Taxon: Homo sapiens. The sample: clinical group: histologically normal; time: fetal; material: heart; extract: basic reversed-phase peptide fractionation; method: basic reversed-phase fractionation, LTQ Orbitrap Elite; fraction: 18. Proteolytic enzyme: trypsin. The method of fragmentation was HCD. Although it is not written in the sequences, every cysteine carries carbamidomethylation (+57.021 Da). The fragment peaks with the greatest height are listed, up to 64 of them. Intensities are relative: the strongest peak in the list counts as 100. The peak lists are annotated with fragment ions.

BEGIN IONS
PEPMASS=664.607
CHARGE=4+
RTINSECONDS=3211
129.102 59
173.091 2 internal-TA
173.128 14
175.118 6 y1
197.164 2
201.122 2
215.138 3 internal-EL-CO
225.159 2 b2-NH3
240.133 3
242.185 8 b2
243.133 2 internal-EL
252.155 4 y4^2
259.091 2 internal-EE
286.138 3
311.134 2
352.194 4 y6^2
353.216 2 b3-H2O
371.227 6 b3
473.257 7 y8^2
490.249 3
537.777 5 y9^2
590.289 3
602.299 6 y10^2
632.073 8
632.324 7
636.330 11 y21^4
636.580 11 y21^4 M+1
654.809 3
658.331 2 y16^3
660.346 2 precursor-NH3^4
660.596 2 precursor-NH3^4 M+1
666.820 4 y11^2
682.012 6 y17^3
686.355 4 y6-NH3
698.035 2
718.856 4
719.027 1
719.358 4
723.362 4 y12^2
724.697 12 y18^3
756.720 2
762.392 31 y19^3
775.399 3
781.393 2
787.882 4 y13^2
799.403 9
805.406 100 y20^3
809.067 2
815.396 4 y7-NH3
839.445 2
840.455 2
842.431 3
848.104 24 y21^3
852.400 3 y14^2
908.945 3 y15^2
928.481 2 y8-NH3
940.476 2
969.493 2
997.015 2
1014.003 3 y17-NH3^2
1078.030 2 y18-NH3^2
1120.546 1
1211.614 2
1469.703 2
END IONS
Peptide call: LKELQARIEELEEELEAERTAR
Probability: 0.99
Calculated mass: 2654.3875 Da; Matched intensity: 65%; Backbone bonds with an ion: 17 of 21; Protein match: Myosin-7 (MYH7, P12883)